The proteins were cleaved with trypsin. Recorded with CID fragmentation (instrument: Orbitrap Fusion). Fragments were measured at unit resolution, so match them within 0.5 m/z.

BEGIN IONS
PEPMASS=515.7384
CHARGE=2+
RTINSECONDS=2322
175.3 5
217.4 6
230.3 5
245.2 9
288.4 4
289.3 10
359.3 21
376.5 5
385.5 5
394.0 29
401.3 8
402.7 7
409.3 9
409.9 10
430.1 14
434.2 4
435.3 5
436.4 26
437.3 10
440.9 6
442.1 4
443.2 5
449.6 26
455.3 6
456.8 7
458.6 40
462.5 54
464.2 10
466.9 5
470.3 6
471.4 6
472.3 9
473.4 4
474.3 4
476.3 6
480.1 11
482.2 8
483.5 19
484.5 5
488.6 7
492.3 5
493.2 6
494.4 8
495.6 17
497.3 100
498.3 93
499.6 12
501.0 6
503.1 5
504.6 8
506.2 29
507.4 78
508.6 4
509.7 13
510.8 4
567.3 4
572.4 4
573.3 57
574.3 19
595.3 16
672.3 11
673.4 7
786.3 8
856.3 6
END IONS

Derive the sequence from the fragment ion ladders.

With m/z 515.7384 and charge 2+, the precursor has a neutral mass of 1029.462 Da.

y series read C-terminus first; origin at water plus a proton (19.018):
y1 175.3: +156.3 = R
y2 289.3: +114.0 = N
y3 436.4: +147.1 = F
y4 573.3: +136.9 = H
y5 672.3: +99.0 = V
From the last y ion to the whole peptide (MH+): 358.2 = a gap that this step does not resolve

Reading the b ions from the N-terminus, with a proton (1.007) as the start:
b2 245.2: +244.2 = perhaps D + E, or F + P, or L/I + M, or M(+15.99) + P (order unknown)
b3 359.3: +114.1 = N
b5 595.3: +236.0 = perhaps H + V (order unknown)
Last b -> MH+ - H2O (whole peptide): 417.2 = a gap that this step does not resolve

Reading, N- to C-terminus: [244.2 Da]NVHFNR (unresolved stretches are given as masses).

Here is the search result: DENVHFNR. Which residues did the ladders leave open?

244.2: DE, 244.070 by calculation
The peptide's calculated mass is 1029.463 Da.

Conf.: 98%
Fragment matches: 175.3 -> y1, 245.2 -> b2, 289.3 -> y2, 359.3 -> b3, 394.0 -> y6^2, 436.4 -> y3, 437.3 -> y3 isotope, 458.6 -> y7^2, 573.3 -> y4, 574.3 -> y4 isotope, 595.3 -> b5, 672.3 -> y5, 673.4 -> y5 isotope